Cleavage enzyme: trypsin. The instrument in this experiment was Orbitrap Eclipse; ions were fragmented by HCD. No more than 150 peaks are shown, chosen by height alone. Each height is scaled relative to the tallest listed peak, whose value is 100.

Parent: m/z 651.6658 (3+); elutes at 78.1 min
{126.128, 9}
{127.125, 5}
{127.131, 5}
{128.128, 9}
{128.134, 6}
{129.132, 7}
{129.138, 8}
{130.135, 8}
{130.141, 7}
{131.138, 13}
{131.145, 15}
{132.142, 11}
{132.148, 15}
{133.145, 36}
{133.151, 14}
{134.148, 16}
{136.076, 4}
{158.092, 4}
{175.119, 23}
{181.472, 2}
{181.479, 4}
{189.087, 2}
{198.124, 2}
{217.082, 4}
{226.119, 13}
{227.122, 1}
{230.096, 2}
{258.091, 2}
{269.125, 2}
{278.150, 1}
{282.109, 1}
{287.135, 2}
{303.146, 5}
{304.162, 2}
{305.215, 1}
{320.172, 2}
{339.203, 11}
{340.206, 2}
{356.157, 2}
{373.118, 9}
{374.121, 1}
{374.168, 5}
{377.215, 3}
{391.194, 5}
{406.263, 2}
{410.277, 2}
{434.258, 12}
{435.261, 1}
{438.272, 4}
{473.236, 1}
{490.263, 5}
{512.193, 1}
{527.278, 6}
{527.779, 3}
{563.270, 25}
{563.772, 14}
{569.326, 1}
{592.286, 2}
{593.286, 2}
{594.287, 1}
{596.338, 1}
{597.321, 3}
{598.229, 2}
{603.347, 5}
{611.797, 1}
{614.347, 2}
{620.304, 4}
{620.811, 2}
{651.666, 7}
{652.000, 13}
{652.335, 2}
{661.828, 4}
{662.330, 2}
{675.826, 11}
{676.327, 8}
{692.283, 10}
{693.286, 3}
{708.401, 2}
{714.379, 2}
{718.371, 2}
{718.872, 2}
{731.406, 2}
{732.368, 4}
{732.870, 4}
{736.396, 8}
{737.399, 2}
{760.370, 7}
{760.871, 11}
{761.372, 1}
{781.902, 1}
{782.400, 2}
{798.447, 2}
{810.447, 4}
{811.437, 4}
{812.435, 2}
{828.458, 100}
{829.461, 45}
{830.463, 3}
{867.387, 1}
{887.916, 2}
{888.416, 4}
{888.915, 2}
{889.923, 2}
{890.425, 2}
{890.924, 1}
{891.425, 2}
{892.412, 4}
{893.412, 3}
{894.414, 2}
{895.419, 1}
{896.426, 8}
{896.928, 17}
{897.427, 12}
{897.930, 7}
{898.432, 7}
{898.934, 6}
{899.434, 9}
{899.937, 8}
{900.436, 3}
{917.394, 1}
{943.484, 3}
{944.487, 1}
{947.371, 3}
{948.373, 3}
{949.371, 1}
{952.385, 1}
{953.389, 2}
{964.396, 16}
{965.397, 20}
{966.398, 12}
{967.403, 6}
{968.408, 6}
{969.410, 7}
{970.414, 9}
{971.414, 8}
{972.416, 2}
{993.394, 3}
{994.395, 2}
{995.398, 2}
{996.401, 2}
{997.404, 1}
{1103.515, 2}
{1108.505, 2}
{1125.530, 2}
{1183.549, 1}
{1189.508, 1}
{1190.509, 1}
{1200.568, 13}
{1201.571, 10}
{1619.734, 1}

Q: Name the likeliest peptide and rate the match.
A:
1. (tmtpro)-EYRPC(cam)DPQLVSER 0.99

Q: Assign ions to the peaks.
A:
126.13: tag reporter
127.13: tag reporter
127.13: tag reporter
128.13: tag reporter
128.13: tag reporter
129.13: tag reporter
129.14: tag reporter
130.14: tag reporter
130.14: tag reporter
131.14: tag reporter
131.15: tag reporter
132.14: tag reporter
132.15: tag reporter
133.15: tag reporter
133.15: tag reporter
134.15: tag reporter
136.08: imm(Y)
158.09: y1-NH3
175.12: y1
189.09: int(SE-CO)
198.12: int(PQ-CO)
217.08: int(SE)
226.12: int(PQ)
227.12: int(PQ) isotope
230.10: int(PC(cam)-CO)
258.09: int(PC(cam))
287.14: y2-NH3
304.16: y2
305.22: whole tag
320.17: int(YR)
339.20: int(PQL)
340.21: int(PQL) isotope
373.12: int(PC(cam)D)
374.12: int(PC(cam)D) isotope
374.17: y3-NH3
377.22: b3++
391.19: y3
406.26: a1
434.26: b1
435.26: b1 isotope
438.27: int(PQLV)
473.24: y4-NH3
490.26: y4
563.27: b6++
563.77: b6++ isotope
569.33: a2
597.32: b2
598.23: int(PC(cam)DPQ)
603.35: y5
611.80: b7++
651.67: precursor+++
652.00: precursor+++ isotope
652.34: precursor+++ 2nd isotope
675.83: b8++
676.33: b8++ isotope
714.38: y6-NH3
731.41: y6
732.37: b9++
732.87: b9++ isotope
736.40: b3-NH3
737.40: b3-NH3 isotope
760.37: y12++
760.87: y12++ isotope
761.37: y12++ 2nd isotope
781.90: b10++
782.40: b10++ isotope
810.45: y7-H2O
811.44: y7-NH3
812.44: y7-NH3 isotope
828.46: y7
829.46: y7 isotope
830.46: y7 2nd isotope
943.48: y8
944.49: y8 isotope
1103.52: y9
1108.51: b6-NH3
1125.53: b6
1183.55: y10-NH3
1200.57: y10
1201.57: y10 isotope

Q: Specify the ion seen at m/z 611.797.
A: The peak at m/z 611.797 comes from b7++, that is, the first 7 residues (EYRPCDP), charge 2+.

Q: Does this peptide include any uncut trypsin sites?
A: No missed cleavages.

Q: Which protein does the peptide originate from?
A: Spectrin beta chain, non-erythrocytic 2 (SPTBN2, O15020, Homo sapiens), residues 603 to 615 (other genes whose proteins hold it: 1).